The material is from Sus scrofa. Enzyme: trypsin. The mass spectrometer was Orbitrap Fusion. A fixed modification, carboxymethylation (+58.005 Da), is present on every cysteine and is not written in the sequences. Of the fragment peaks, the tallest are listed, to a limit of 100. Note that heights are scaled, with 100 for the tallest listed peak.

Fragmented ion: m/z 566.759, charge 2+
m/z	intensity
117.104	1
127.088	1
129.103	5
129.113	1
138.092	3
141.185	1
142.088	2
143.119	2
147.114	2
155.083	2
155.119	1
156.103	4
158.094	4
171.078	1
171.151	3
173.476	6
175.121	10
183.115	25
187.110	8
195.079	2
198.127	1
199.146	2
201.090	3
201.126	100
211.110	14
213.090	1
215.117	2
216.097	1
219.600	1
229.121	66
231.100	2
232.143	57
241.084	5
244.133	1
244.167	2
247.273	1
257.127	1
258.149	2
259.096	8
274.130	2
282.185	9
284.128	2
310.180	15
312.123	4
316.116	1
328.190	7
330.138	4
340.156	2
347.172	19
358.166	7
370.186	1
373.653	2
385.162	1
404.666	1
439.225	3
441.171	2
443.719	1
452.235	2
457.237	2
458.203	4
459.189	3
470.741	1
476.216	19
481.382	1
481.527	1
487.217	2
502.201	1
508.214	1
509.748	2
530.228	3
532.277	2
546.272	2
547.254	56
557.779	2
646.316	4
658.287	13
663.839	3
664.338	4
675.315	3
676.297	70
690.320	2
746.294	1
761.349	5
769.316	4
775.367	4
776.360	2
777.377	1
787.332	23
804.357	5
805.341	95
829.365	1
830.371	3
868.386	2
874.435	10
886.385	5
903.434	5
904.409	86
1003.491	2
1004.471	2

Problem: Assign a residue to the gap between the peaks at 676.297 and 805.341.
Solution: Spacing 129.044 -> glutamate (E), residue mass 129.043.

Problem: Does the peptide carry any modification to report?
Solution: Yes. To report: deamidation on N8.

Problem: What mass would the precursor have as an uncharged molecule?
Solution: Multiplying (m/z − 1.00728) by 2 gives a neutral mass of 1131.503 Da.

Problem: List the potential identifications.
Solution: EVVEEAEN[+0.9840]GR
Probability correct: 0.99

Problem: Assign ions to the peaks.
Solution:
mz,ion
175.12,y1
232.14,y2
347.17,y3
476.22,y4
547.25,y5
274.13,y5++
676.30,y6
805.34,y7
904.41,y8
229.12,b2
328.19,b3
457.24,b4
158.09,y1-NH3
215.12,y2-NH3
458.20,y4-H2O
459.19,y4-NH3
530.23,y5-NH3
658.29,y6-H2O
787.33,y7-H2O
211.11,b2-H2O
310.18,b3-H2O
439.23,b4-H2O
201.13,a2
171.15,VV-CO internal
199.15,VV internal
201.09,EA internal
231.10,EE-CO internal
241.08,EE-H2O internal
259.10,EE internal
316.12,AEN[+0.9840] internal
340.16,VEE-H2O internal
358.17,VEE internal

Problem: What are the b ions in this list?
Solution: b2, b3 and b4.